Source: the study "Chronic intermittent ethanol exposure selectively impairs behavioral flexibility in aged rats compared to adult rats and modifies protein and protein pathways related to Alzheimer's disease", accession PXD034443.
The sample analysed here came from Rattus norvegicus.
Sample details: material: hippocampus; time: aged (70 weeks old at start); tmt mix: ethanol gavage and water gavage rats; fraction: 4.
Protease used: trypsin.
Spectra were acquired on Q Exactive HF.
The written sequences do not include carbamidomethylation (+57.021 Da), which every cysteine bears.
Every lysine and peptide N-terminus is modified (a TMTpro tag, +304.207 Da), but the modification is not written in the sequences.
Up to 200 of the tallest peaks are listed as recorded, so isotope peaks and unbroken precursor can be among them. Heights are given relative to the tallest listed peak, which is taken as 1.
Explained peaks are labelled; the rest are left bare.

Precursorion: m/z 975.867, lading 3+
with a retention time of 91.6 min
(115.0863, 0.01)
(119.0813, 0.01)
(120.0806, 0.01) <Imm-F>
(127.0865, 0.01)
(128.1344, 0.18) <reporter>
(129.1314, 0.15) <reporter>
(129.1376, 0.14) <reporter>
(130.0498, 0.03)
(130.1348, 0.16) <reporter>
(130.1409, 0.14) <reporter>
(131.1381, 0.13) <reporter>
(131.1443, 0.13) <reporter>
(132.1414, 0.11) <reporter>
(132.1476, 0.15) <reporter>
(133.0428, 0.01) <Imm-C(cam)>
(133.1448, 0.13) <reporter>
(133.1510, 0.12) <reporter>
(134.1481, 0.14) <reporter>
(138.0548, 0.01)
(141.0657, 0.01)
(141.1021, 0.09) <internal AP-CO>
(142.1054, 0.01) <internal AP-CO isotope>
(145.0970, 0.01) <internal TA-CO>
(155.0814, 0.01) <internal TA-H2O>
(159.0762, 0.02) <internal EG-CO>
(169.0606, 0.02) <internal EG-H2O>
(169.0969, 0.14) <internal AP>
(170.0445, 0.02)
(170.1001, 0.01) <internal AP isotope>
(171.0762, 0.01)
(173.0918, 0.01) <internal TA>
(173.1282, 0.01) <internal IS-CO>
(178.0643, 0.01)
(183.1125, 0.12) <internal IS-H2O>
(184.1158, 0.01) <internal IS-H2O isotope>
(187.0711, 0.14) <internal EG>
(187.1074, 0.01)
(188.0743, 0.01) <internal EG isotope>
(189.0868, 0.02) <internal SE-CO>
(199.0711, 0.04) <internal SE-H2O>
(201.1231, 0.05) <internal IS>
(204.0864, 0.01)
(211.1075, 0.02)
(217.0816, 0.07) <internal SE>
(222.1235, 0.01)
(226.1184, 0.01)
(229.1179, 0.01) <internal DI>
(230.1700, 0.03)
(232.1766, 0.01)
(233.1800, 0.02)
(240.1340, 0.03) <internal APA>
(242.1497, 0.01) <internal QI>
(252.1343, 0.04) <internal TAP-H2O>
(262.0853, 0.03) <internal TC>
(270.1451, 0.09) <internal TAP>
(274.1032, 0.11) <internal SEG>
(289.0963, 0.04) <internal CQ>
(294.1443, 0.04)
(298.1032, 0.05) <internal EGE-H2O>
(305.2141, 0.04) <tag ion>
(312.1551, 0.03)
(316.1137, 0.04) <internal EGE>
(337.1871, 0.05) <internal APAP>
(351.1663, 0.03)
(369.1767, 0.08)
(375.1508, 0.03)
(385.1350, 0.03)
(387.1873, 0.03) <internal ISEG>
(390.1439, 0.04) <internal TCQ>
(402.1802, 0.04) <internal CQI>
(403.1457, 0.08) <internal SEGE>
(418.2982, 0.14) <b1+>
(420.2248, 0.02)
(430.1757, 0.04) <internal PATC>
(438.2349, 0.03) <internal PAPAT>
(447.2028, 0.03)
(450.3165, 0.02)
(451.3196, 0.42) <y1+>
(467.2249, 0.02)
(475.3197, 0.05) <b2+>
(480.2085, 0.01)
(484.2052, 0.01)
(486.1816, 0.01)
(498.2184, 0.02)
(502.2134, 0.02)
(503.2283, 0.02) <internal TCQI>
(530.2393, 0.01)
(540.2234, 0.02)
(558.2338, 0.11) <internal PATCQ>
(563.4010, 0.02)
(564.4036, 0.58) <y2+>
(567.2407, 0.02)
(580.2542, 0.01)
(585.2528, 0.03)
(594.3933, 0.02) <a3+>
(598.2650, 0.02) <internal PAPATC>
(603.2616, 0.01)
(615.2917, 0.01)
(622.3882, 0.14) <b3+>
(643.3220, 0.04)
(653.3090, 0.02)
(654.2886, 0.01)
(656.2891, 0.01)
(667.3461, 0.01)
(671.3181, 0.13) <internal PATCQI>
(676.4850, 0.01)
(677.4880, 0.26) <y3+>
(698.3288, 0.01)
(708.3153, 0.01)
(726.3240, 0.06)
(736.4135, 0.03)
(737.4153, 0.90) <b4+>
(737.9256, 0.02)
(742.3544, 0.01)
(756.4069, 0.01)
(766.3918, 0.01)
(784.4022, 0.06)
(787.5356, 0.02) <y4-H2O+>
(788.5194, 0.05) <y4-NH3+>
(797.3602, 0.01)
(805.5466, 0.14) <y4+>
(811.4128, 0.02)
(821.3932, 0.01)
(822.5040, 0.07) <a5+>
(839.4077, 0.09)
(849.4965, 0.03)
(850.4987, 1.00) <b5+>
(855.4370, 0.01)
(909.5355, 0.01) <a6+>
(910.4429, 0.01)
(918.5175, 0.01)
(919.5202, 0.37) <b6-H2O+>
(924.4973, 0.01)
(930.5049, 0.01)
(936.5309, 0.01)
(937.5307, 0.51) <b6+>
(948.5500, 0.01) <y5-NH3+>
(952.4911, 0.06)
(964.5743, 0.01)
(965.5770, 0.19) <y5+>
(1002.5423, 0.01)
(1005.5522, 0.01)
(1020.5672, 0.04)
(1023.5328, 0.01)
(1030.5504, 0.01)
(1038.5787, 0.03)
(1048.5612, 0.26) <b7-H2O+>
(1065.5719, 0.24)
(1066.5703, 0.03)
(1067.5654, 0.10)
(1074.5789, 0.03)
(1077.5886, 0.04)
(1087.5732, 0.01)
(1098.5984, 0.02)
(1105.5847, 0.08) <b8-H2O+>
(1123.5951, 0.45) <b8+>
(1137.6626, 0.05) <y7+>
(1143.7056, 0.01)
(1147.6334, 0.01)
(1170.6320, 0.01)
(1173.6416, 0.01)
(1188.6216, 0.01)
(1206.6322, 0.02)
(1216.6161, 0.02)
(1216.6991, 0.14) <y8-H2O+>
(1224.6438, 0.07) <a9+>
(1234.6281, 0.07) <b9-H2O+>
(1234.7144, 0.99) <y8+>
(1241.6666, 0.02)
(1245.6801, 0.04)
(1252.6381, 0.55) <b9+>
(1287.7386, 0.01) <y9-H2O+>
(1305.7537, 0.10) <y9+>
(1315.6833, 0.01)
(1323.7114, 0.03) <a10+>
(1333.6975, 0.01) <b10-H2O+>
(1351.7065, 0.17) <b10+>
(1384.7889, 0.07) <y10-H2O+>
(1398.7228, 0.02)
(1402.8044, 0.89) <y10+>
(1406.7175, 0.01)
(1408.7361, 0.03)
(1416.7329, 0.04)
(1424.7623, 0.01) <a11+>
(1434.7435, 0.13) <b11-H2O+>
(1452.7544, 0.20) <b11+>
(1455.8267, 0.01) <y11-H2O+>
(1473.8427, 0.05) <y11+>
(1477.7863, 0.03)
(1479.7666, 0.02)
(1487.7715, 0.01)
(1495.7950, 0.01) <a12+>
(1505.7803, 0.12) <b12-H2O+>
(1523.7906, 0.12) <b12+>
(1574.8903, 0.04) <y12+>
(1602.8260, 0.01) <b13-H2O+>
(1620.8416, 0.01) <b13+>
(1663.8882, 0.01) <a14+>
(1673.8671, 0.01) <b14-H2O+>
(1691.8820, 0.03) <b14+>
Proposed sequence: LGFDISEGEVTAPAPATCQILK
P(correct): 0.99
Elemental formula: C118[13C]14H215N27[15N]4O40S | Theoretical neutral mass: 2924.5814 Da | Share of listed intensity explained: 86% | Cleavages seen: 19 of 21 | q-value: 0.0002 | Order not shown by the fragments: E7-G8, A16-T17